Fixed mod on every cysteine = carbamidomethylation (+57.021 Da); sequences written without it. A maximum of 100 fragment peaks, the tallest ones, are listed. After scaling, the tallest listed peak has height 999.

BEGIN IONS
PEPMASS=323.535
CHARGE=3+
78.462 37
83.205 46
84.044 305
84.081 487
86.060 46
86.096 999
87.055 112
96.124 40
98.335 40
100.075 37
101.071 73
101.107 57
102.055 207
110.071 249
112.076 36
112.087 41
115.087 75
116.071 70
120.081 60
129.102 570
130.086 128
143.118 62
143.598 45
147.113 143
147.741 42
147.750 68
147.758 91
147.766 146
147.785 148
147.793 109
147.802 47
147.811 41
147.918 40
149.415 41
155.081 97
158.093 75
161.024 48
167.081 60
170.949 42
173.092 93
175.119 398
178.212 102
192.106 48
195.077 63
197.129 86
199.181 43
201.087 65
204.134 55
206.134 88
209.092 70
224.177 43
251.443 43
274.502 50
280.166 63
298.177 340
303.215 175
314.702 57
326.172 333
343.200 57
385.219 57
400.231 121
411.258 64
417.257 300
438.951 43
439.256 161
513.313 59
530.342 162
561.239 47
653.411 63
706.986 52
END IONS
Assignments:
y1 +K	147.11
y2 +R	303.22
y3 +N	417.26
y4 +L	530.34
b4	439.26
y1-H2O	129.10
y1-NH3	130.09
y2-NH3²⁺	143.60
y3-NH3	400.23
y4-NH3	513.31
a4	411.26
imm K-NH3	84.08
imm L/I	86.10
imm N	87.06
imm K	101.11
imm R-NH3	112.09
Best match: PLIN(+0.98)LNRK - 98%
Modifications: deamidation on N4; Elemental formula: C43H77N13O12; Calculated mass: 967.5815 Da; Explained intensity: 43%; Bond coverage: 4 of 7; Residues the ladder does not order: P1-N4

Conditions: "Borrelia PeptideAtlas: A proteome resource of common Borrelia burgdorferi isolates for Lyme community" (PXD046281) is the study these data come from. In terms of species, the sample is from Borreliella burgdorferi. The sample: run type: fraction series; strain: B31-5A4; extract: total proteome, high pH reversed-phase fractionation; fraction: fraction 1.